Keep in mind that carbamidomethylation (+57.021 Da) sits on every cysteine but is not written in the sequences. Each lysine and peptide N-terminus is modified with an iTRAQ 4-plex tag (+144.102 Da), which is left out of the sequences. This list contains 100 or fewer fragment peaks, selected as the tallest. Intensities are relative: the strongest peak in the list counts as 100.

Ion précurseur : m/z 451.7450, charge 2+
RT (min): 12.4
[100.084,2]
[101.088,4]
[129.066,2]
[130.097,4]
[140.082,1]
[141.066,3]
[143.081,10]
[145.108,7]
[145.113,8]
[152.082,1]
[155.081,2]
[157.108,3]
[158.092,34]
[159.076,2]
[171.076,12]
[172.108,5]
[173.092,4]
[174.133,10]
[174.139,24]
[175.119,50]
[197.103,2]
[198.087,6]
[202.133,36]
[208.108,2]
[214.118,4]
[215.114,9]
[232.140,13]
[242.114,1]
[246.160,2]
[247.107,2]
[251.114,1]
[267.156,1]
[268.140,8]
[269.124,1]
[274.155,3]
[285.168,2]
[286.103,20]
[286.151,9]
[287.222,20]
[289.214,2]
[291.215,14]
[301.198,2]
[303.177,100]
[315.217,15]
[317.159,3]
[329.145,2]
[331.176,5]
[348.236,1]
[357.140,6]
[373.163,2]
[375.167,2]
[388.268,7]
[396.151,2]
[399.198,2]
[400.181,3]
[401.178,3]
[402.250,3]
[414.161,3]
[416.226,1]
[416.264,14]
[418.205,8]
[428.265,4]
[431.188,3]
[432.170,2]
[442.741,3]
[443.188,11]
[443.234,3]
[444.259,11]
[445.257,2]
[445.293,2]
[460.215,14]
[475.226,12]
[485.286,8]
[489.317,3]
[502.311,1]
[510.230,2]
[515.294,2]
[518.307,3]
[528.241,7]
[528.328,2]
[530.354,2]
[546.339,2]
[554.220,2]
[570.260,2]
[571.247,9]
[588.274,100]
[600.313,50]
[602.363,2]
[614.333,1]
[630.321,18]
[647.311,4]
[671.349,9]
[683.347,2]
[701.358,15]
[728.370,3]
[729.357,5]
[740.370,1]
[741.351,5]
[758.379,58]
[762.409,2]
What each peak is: 129.066 internal-AG, 143.081 internal-P(ox)G-28, 145.108 intact tag, 157.108 y1-18, 158.092 y1-17, 171.076 internal-P(ox)G, 174.133 a1, 175.119 y1, 202.133 b1, 215.114 y2-17, 232.140 y2, 285.168 y3-18, 286.103 internal-P(ox)GD, 286.151 y3-17, 287.222 a2, 303.177 y3, 315.217 b2, 357.140 internal-P(ox)GDA, 401.178 y4-17, 414.161 internal-P(ox)GDAG, 418.205 y4, 428.265 b3, 442.741 parent-18^2+, 443.234 parent-17^2+, 475.226 y5, 485.286 b4, 570.260 y6-18, 571.247 y6-17, 588.274 y6, 600.313 b5, 671.349 b6, 683.347 y7-18, 701.358 y7, 728.370 b7
Possible identities:
1. GLP(ox)GDAGR (high)
Modifications: oxidation on P3; Monoisotopic mass: 901.4739 Da; Matched intensity: 65%; Bond coverage: 7 of 7; Protein's organism: Homo sapiens; Precursor neutral mass: 901.475 Da; Order not fixed by the main ion series: none

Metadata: The sample was taken from Homo sapiens. Conditions of this sample: material: brain vessel tissue; groups in itraq mix: control and three intracranial aneurysm subgroups (pooled). Proteins were proteolysed with trypsin. Acquisition details: instrument LTQ Orbitrap, fragmentation HCD.